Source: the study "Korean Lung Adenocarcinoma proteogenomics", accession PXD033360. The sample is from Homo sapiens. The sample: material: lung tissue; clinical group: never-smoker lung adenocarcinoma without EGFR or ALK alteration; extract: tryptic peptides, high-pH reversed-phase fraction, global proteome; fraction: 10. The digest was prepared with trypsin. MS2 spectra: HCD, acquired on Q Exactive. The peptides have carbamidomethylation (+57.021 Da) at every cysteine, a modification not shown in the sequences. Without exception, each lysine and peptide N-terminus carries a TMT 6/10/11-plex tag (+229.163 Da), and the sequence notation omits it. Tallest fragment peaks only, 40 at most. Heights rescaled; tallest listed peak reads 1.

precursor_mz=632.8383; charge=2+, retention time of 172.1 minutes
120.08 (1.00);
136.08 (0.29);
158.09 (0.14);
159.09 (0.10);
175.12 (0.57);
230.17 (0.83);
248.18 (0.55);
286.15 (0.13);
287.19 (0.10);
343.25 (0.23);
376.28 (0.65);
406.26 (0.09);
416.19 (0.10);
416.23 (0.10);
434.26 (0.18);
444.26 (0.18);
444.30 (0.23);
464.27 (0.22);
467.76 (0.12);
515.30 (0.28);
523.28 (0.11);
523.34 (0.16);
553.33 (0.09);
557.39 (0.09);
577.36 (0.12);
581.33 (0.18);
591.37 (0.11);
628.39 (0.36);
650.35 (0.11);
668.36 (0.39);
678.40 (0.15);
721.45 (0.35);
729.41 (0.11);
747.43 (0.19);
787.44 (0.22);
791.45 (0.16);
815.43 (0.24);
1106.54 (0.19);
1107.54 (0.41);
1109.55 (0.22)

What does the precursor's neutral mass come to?
Result 1263.662 Da; calc: (m/z − 1.00728) × 2.

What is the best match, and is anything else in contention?
GFFSFFQR (confident, 99%)

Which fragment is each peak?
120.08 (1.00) immonium F;
136.08 (0.29) n/a;
158.09 (0.14) y1-17;
159.09 (0.10) n/a;
175.12 (0.57) y1;
230.17 (0.83) tag ion;
248.18 (0.55) n/a;
286.15 (0.13) y2-17;
287.19 (0.10) b1;
343.25 (0.23) n/a;
376.28 (0.65) n/a;
406.26 (0.09) a2;
416.19 (0.10) n/a;
416.23 (0.10) n/a;
434.26 (0.18) b2;
444.26 (0.18) n/a;
444.30 (0.23) n/a;
464.27 (0.22) n/a;
467.76 (0.12) n/a;
515.30 (0.28) n/a;
523.28 (0.11) n/a;
523.34 (0.16) n/a;
553.33 (0.09) a3;
557.39 (0.09) n/a;
577.36 (0.12) n/a;
581.33 (0.18) b3;
591.37 (0.11) n/a;
628.39 (0.36) n/a;
650.35 (0.11) b4-18;
668.36 (0.39) b4;
678.40 (0.15) n/a;
721.45 (0.35) n/a;
729.41 (0.11) n/a;
747.43 (0.19) n/a;
787.44 (0.22) a5;
791.45 (0.16) n/a;
815.43 (0.24) b5;
1106.54 (0.19) n/a;
1107.54 (0.41) n/a;
1109.55 (0.22) n/a
Further peaks fit a co-eluting peptide: DAVLYFSESLVPTAR/3 at m/z 633.01, with 416.23 b2 | 444.26 y4 | 515.30 b3 | 628.39 b4 | 791.45 b5